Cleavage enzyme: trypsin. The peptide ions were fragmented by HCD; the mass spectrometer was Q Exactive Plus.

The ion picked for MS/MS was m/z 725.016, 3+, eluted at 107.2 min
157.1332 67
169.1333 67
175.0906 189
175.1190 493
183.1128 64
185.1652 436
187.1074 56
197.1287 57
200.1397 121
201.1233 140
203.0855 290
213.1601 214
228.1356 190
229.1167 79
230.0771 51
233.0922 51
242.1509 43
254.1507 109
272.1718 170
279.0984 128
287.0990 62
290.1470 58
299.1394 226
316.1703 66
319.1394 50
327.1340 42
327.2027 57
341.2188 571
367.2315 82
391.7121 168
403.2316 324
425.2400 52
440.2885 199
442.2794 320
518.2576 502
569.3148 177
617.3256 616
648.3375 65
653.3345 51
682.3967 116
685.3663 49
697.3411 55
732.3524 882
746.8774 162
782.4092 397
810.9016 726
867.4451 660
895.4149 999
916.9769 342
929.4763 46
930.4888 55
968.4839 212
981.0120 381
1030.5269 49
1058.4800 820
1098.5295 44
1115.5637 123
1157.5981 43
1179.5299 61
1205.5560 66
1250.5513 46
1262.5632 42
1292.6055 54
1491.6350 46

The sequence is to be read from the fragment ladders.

For the precursor at m/z 725.016 in charge state 3+, the neutral mass is 2172.026 Da.

y ions read from the C-terminal end; the starting point is water plus a proton (19.018):
y1 175.1190: +156.1012 = R
y2 290.1470: +115.0280 = D
y3 403.2316: +113.0846 = L/I
y4 518.2576: +115.0260 = D
y5 617.3256: +99.0680 = V
y6 732.3524: +115.0268 = D
y7 895.4149: +163.0625 = Y
y8 1058.4800: +163.0651 = Y
y9 1205.5560: +147.0760 = F
y10 1262.5632: +57.0072 = G
y12 1491.6350: +229.0718 = a gap, perhaps D + N
Last y ion to MH+: 681.40 = unidentified residues

b ions read from the N-terminal end; the starting point is a proton (1.007):
b2 203.0855: +202.0782 = a gap, perhaps A + M, or D + S, or T + T
b3 316.1703: +113.0848 = L/I
b? 569.3148: +253.1445 = a gap, perhaps P + R
b? 682.3967: +113.0819 = L/I
b? 968.4839: +286.0872 = unidentified residues
b? 1115.5637: +147.0798 = F

That gives <202.0782>L<253.1445>L<229.0718>GFYYDVDLDR; these steps do not settle the rest. L stands for leucine or isoleucine, which have the same mass.

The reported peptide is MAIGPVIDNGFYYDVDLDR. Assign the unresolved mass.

Gap 202.0782 -> MA (202.078)
Gap 253.1445 -> GPV (253.143)
Gap 229.0718 -> DN (229.070)
Whole peptide: calculated 2172.020 Da, measured 2172.026.

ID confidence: 99%
Fragment annotation:
| m/z | ion |
|---|---|
| 169.1333 | int PV-CO |
| 175.0906 | a2 |
| 175.1190 | y1 |
| 185.1652 | int VI-CO |
| 197.1287 | int PV |
| 201.1233 | int ID-CO |
| 203.0855 | b2 |
| 213.1601 | int VI |
| 229.1167 | int ID |
| 230.0771 | int DN |
| 242.1509 | int AIG |
| 254.1507 | int GPV |
| 279.0984 | int YD |
| 287.0990 | int DNG |
| 290.1470 | y2 |
| 299.1394 | int YY-CO |
| 316.1703 | b3 |
| 319.1394 | int NGF |
| 327.1340 | int YY |
| 367.2315 | int IGPV |
| 403.2316 | y3 |
| 425.2400 | int PVID |
| 518.2576 | y4 |
| 569.3148 | b6 |
| 617.3256 | y5 |
| 682.3967 | b7 |
| 732.3524 | y6 |
| 895.4149 | y7 |
| 968.4839 | b10 |
| 1058.4800 | y8 |
| 1098.5295 | b11-NH3 |
| 1115.5637 | b11 |
| 1205.5560 | y9 |
| 1262.5632 | y10 |
| 1491.6350 | y12 |